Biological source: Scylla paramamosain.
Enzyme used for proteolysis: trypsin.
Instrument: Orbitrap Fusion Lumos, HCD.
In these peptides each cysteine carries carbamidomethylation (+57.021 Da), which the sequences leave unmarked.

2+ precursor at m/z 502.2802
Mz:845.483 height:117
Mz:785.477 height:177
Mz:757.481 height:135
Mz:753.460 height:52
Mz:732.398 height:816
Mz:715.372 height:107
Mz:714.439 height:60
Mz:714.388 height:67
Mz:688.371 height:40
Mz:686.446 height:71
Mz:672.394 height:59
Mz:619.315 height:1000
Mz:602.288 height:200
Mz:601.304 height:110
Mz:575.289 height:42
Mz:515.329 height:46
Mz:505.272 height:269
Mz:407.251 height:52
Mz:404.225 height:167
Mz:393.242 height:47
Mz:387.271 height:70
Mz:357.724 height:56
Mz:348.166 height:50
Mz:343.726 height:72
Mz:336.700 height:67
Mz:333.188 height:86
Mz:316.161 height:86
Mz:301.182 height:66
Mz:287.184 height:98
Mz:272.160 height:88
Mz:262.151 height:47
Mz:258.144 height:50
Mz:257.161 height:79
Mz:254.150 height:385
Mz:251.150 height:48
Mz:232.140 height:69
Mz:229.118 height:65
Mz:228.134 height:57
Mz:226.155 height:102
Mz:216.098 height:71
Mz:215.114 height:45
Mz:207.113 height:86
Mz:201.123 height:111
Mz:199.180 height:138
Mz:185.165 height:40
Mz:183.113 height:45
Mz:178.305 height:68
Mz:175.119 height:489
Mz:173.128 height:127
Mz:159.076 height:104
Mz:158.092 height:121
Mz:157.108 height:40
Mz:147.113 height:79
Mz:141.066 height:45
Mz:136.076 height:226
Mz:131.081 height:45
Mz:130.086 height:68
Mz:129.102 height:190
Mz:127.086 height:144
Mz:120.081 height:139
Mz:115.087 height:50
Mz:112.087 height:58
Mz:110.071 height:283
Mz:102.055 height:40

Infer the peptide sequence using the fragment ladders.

Precursor: m/z 502.2802; charge: 2+; neutral mass: 1002.546 Da.

With water plus a proton (19.018) as the starting point, the y ladder from the C-terminus reads:
y1 175.119: +156.101 = R
y2 232.140: +57.021 = G
y3 333.188: +101.048 = T
y4 404.225: +71.037 = A
y5 505.272: +101.047 = T
y6 619.315: +114.043 = N
y7 732.398: +113.083 = L/I
y8 845.483: +113.085 = L/I
Taking the last y ion from MH+ leaves 158.07 = maybe A + S, or G + T; order not shown

Start at 1.007 (a proton) and follow the b series from the N-terminus:
b2 159.076: +158.069 = maybe A + S, or G + T; order not shown
b3 272.160: +113.084 = L/I

Combined: <158.069>LLNTATGR. These steps give only the mass of each gap. L is written for L/I.

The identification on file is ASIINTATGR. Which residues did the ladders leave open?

158.069 Da is AS, whose residues add up to 158.069.
Calculated mass 1002.546 Da; observed 1002.546 Da.

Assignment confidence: very strong, 99%
Assigned peaks: 112.087 (imm. R-NH3), 131.081 (a2), 141.066 (b2-H2O), 157.108 (y1-H2O), 158.092 (y1-NH3), 159.076 (b2), 173.128 (int. SI-CO), 175.119 (y1), 183.113 (int. SI-H2O), 201.123 (int. SI), 215.114 (y2-NH3), 216.098 (int. NT), 228.134 (int. IN), 232.140 (y2), 254.150 (b3-H2O), 272.160 (b3), 316.161 (y3-NH3), 333.188 (y3), 404.225 (y4), 505.272 (y5), 601.304 (y6-H2O), 602.288 (y6-NH3), 619.315 (y6), 714.388 (y7-H2O), 715.372 (y7-NH3), 732.398 (y7), 845.483 (y8)